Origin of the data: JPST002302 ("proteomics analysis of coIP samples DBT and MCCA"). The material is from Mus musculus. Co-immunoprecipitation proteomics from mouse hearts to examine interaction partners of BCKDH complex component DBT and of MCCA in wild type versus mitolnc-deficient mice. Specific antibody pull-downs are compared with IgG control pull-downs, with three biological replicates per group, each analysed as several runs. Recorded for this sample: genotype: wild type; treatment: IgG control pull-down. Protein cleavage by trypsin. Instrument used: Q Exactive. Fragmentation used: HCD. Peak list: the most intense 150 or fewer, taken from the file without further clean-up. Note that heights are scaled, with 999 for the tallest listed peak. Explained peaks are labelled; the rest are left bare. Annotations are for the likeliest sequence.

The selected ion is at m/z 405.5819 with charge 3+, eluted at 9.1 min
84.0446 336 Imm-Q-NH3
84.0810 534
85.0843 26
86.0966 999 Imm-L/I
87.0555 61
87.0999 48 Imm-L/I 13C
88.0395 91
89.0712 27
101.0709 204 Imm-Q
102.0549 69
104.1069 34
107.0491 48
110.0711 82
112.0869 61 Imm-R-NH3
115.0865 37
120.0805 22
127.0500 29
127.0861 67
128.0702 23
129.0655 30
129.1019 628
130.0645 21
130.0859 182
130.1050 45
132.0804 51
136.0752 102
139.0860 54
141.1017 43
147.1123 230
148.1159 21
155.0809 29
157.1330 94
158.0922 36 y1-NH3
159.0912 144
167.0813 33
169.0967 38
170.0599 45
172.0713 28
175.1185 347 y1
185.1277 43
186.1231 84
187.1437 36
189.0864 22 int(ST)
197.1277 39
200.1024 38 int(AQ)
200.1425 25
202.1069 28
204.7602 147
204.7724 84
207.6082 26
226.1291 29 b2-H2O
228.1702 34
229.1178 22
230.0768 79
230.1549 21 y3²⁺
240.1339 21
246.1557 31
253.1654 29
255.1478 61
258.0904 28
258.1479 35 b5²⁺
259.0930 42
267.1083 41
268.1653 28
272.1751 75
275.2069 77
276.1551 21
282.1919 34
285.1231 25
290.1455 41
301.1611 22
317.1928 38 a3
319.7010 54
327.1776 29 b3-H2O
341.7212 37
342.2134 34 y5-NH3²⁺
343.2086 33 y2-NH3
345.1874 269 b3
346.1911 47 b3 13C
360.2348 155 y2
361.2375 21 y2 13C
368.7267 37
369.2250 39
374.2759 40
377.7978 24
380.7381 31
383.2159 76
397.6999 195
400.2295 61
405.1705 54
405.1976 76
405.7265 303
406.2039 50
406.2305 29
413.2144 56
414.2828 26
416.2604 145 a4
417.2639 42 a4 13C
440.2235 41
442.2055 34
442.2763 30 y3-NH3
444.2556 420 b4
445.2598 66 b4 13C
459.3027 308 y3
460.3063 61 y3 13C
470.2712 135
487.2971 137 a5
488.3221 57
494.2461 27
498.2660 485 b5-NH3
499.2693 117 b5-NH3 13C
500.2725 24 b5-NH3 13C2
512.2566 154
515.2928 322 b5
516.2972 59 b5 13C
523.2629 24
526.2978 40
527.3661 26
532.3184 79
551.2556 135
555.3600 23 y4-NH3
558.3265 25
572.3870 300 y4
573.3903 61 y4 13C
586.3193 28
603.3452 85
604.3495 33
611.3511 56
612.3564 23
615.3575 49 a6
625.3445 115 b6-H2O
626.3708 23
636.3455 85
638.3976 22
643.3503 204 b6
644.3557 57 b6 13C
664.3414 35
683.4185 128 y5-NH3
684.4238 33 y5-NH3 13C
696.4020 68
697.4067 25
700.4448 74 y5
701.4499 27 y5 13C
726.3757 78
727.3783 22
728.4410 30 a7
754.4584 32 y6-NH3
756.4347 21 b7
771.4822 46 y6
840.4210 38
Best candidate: RSTVAQLVK[+57.0215]R [good]
Calculated mass: 1213.7255 Da | Matched intensity: 48% | Bond coverage: 7 of 9 | Protein match: ATP synthase F(1) complex subunit alpha, mitochondrial (Atp5f1a, Q03265) | Protein positions: 253-262 | Taxon: Mus musculus | Neutral mass: 1213.724 Da | Stretches of unproven order: R1-T3